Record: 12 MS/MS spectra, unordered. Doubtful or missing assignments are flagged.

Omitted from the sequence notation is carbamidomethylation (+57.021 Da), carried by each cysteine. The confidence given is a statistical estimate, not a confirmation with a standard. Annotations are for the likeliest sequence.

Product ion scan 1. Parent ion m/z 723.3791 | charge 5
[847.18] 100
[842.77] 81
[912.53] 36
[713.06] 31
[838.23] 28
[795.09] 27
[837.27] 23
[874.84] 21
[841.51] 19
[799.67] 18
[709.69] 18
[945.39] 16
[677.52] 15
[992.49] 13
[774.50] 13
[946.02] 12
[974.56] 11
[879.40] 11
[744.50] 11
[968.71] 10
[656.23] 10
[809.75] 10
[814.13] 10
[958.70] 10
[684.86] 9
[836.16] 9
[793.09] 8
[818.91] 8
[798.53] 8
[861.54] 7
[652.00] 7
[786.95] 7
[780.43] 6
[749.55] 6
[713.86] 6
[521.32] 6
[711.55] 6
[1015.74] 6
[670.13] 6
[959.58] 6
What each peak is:
y5 521.32
y8 +SAT 780.43
y9 +V 879.40
y10 +I 992.49
y15(2+) 793.09
b13(2+) 795.09
b16(2+) +VLD 958.70
b23(3+) 912.53
b24(3+) +V 945.39
y9-H2O 861.54
b7-NH3 798.53
y10-H2O or b25(3+) 974.56
Assignment: TQIETELKEICKDVLDILDNHLIVSATTGESK (confidence 90%)

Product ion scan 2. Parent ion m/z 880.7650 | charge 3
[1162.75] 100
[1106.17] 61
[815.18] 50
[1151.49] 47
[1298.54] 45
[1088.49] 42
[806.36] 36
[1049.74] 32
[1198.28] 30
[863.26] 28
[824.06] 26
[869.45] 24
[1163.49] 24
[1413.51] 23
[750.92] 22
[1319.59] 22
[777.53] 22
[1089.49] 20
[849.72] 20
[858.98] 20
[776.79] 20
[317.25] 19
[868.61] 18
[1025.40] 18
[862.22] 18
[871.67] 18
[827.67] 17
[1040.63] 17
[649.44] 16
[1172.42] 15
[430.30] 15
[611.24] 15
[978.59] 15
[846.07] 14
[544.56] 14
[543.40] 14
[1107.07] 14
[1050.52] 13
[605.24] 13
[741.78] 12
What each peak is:
y3 +AAR 317.25
y4 +I 430.30
y5 +L 543.40
y10 1088.49
b16(2+) 776.79
b19(2+) +CNE 978.59
b21(2+) +AA 1049.74
b22(2+) +L 1106.17
b23(2+) +I 1162.75
b24(2+) +A 1198.28
b21-H2O(2+) 1040.63
y10 M+1 1089.49
Assignment: M[Oxidation]ASLTSGFSGADIANICNEAALIAAR (confidence 60%) or something unlisted (confidence 40%)

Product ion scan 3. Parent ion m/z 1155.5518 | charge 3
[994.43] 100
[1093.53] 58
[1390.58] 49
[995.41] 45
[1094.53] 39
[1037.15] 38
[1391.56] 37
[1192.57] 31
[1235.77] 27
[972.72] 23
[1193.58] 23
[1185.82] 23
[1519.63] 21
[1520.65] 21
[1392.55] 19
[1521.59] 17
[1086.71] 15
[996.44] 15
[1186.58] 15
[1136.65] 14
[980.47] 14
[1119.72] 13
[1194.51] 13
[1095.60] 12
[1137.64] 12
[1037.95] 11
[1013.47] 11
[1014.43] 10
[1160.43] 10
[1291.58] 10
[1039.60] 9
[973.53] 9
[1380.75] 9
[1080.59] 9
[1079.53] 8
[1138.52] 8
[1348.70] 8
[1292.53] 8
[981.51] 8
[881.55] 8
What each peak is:
y8 994.43
y9 +V 1093.53
y10 +V 1192.57
y11 +V 1291.58
y12 +G 1348.70
y18(2+) 972.72
y19(2+) +E 1037.15
y20(2+) +V 1086.71
y8 M+1 995.41
y9 M+1 1094.53
y10 M+1 1193.58
y11 M+1 1292.53
Assignment: ELQDPNCAAFM[Oxidation]VEPIQGEAGVVVPQEGYLCK (confidence 90%)

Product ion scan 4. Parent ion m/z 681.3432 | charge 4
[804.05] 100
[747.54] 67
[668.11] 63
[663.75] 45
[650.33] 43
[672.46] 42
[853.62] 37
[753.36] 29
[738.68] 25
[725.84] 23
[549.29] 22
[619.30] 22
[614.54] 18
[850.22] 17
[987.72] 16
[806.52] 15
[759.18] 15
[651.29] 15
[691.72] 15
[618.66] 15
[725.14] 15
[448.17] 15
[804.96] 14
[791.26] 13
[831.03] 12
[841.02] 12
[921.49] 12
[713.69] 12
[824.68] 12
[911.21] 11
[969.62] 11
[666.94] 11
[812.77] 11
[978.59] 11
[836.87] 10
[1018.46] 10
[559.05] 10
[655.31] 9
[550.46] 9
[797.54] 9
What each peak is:
y3 +CLR 448.17
y4 +T 549.29
y5 +T 650.33
y7 +GV 806.52
b16(2+) 850.22
b19(2+) +MSG 987.72
b19-H2O(2+) 978.59
b12(2+) or y18(3+) 663.75
y4 M+1 550.46
y5 M+1 651.29
Assignment: LTTPTYGDLNHLISATMSGVTTCLR (confidence 90%)

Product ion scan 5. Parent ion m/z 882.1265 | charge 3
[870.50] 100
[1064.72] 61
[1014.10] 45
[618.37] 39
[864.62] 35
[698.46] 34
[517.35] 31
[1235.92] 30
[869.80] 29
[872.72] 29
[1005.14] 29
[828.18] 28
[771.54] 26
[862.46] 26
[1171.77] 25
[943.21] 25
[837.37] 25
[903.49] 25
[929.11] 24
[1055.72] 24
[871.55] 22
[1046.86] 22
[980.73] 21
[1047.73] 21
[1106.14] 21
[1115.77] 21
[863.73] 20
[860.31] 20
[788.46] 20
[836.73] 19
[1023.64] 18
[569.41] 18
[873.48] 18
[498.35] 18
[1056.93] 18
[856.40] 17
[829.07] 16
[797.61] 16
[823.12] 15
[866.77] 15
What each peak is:
y4 517.35
y5 +T 618.37
y7 +GL 788.46
y8 +D 903.49
b16(2+) 828.18
b18(2+) +SD 929.11
b20(2+) +GL 1014.10
b21(2+) +T 1064.72
b23(2+) +TL 1171.77
b24(2+) +Q 1235.92
b17-H2O(2+) 862.46
b20-H2O(2+) 1005.14
b21-H2O(2+) 1055.72
b22-H2O(2+) 1106.14
Assignment: LIACGSHSGTTTLLELSDGLTTLQR (confidence 90%)

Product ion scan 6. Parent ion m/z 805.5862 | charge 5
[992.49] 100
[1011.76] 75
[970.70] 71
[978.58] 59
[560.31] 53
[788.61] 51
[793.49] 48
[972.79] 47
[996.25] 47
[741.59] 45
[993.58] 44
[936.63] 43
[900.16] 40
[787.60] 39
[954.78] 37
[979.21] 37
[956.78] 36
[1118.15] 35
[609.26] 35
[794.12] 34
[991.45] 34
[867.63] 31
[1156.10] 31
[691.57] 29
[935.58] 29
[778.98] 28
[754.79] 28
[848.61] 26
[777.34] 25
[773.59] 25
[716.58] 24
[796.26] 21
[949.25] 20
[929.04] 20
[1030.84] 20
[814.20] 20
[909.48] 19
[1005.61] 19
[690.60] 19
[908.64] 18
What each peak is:
y4 560.31
y7 +FDL 935.58
y8 +G 992.49
y22(3+) 848.61
y24(3+) +YT 936.63
b8 991.45
b10(2+) +PE 609.26
b12(2+) +YT 741.59
b27(3+) 1030.84
b29(3+) +FD 1118.15
b26(3+) or y26(3+) 1011.76
y8 M+1 993.58
Assignment: WVHPEIDNPEYTPDSNLYKYDDIGAVGFDLWQVK (confidence 90%)

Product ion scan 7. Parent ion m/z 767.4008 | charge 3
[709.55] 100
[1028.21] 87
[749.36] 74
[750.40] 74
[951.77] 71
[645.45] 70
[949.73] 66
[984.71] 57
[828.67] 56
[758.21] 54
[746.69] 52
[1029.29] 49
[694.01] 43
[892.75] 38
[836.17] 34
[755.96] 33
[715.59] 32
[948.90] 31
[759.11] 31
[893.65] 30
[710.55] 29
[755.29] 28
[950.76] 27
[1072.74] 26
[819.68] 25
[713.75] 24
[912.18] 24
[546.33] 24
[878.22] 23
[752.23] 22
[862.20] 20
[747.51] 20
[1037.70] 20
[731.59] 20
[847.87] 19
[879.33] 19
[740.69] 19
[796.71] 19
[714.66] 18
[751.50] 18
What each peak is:
y5 546.33
y6 +V 645.45
y15(2+) 796.71
b7 709.55
b16(2+) 828.67
b17(2+) +V 878.22
b19(2+) +NV 984.71
b20(2+) +S 1028.21
b16-H2O(2+) 819.68
y20(2+) or b10 1072.74
b7 M+1 710.55
Assignment: GVPQVEVTFDIDANGIVNVSAR (confidence 60%) or something unlisted (confidence 40%)

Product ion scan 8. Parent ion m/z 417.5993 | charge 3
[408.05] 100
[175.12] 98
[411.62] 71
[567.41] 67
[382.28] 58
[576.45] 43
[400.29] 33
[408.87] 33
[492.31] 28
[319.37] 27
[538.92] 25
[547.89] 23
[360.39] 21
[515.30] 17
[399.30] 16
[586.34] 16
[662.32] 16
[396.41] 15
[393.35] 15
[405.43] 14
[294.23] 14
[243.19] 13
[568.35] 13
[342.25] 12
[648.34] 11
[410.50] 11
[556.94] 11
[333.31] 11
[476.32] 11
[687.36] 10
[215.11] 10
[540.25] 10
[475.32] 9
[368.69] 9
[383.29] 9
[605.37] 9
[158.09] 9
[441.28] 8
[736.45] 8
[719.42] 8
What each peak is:
y5 515.30
y6 +A 586.34
y11(2+) 547.89
y12(2+) +G 576.45
b7(2+) 333.31
b8 +A 736.45
b8(2+) 368.69
b9-H2O(2+) 410.50
parent-H2O(3+) 411.62
Assignment: VGLKGPLATPIGK (confidence 90%)

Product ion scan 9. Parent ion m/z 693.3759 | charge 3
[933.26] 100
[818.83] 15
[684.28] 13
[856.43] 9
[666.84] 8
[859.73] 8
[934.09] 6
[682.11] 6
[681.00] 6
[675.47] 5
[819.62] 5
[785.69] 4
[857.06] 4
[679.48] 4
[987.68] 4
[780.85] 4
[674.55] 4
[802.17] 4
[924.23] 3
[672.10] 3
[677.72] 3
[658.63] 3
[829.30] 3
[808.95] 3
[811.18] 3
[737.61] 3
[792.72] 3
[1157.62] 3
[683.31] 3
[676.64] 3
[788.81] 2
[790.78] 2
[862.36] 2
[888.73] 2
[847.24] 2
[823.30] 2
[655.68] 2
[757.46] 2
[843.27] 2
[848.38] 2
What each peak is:
y14(2+) 737.61
y17(2+) +FDE 933.26
b11 1157.62
Assignment: NVFDEAILAALEPPEPPKK (confidence 90%)

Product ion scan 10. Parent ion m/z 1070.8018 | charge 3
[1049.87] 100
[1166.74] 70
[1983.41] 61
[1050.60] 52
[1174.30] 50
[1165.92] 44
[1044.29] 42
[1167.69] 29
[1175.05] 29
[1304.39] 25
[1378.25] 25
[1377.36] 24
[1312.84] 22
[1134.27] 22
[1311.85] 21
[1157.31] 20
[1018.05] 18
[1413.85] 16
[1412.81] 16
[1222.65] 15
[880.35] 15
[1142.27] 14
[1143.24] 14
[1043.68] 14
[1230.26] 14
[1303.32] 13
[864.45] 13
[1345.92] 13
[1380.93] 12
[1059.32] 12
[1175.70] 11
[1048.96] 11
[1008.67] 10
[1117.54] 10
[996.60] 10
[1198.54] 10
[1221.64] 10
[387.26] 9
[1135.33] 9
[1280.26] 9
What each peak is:
y20(2+) 1117.54
y21(2+) +P 1165.92
y22(2+) +Q 1230.26
y24(2+) +M[Oxidation]F 1377.36
y25(2+) +A 1412.81
b3 +CPE 387.26
b7 880.35
b20(2+) 1134.27
y21-H2O(2+) 1157.31
Assignment: CPEAM[Oxidation]FQPSFLGM[Oxidation]ESSGIHETSYNSIMK (confidence 55%) or CPEAM[Oxidation]FQPSFLGMESSGIHETSYNSIM[Oxidation]K (confidence 30%) or something unlisted (confidence 15%)
The site of the modification is ambiguous.

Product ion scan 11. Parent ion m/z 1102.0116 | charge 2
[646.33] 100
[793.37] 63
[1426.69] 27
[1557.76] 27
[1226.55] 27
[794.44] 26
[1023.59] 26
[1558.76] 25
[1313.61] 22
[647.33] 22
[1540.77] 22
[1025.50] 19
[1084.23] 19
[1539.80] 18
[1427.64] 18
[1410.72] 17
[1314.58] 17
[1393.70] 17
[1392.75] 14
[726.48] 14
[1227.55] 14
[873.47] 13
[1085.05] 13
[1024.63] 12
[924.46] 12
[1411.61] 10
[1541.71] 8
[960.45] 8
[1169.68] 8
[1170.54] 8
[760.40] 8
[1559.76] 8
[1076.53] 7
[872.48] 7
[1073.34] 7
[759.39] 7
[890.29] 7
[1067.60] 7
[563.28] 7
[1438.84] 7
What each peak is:
y6 646.33
y7 +F 793.37
y8 +M 924.46
y9 +T 1025.50
y11 +GS 1169.68
y12 +G 1226.55
y13 +S 1313.61
y14 +L 1426.69
b14 1410.72
b15 +F 1557.76
b7-H2O 759.39
b7-NH3 760.40
b8-H2O 872.48
b8-NH3 873.47
b9-NH3 960.45
b14-H2O 1392.75
b14-NH3 1393.70
b15-H2O 1539.80
b15-NH3 1540.77
y6 M+1 647.33
y7 M+1 794.44
y12 M+1 1227.55
y13 M+1 1314.58
b14 M+1 1411.61
y14 M+1 1427.64
b15-NH3 M+1 1541.71
b15 M+1 1558.76
Assignment: DLYANTVLSGGSTMFPGMADR (confidence 90%)

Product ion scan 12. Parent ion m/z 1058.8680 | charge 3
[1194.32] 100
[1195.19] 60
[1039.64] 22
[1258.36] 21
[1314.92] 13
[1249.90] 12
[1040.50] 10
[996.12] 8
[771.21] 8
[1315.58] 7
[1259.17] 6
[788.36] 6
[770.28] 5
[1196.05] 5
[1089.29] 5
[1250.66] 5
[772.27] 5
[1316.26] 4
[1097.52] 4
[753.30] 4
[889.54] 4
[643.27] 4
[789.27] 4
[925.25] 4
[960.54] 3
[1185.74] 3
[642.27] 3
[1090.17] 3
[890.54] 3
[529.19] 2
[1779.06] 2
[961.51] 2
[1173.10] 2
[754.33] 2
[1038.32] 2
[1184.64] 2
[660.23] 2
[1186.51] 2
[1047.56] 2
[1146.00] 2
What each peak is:
y18(2+) 889.54
y19(2+) +A 925.25
y20(2+) +A 960.54
y21(2+) +A 996.12
y23(2+) +VS 1089.29
y25(2+) +PL 1194.32
y26(2+) +Q 1258.36
y27(2+) +L 1314.92
b6 660.23
b7 +Q 788.36
b11 1184.64
b19 1779.06
b27(2+) 1315.58
b5-H2O 529.19
b6-H2O 642.27
b6-NH3 643.27
y22(2+) or b22(2+) 1039.64
Assignment: TDNSELQPLVSAAAPAAAAVVTQDDHGSPTIK (confidence 90%)

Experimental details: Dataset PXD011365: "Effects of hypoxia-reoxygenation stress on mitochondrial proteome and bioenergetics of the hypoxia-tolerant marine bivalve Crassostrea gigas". The sample was taken from Magallana gigas. Proteins were cut into peptides with trypsin. Fragments were measured at unit resolution, so match them within 0.5 m/z.